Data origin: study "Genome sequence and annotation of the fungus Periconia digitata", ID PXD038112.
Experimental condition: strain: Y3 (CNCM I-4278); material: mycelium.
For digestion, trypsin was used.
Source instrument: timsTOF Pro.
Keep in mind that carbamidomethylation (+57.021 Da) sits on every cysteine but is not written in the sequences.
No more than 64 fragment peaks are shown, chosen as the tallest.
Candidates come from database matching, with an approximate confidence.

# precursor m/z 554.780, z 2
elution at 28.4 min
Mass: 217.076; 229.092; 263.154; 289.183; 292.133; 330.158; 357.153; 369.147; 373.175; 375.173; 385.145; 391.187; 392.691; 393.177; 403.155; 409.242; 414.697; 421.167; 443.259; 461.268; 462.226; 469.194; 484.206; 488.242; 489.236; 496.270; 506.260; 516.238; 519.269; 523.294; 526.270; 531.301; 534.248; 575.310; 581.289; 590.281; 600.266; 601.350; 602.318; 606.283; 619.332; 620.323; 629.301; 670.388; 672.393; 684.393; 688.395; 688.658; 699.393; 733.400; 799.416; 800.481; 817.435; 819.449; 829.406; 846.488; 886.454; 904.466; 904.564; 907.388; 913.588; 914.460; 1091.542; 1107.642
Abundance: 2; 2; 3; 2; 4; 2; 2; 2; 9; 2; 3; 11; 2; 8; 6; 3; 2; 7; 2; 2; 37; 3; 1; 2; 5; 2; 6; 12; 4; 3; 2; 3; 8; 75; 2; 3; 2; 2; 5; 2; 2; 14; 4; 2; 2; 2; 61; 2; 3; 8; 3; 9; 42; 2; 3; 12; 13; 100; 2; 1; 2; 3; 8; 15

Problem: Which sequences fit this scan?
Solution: {"GFSELLAESR": "almost certain, 99%"}

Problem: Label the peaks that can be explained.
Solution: y3-H2O 373.18, y3 391.19, b4-H2O 403.16, b4 421.17, y4 462.23, a5 506.26, b5-H2O 516.24, y9++ 526.27, b5 534.25, y5 575.31, y6-H2O 670.39, y6 688.40, y7-H2O 799.42, y7 817.44, b8-H2O 829.41, y8-H2O 886.45, y8 904.47

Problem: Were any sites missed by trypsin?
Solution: None.

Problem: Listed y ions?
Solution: y3, y4, y5, y6, y7, y8 and y9.

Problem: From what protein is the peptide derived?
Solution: PH domain-containing protein (PDIGIT_LOCUS3359, A0A9W4XJ24), residues 501 to 510.

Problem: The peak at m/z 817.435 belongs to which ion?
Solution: The signal at m/z 817.435 corresponds to y7, namely the last 7 residues (ELLAESR), charge 1+.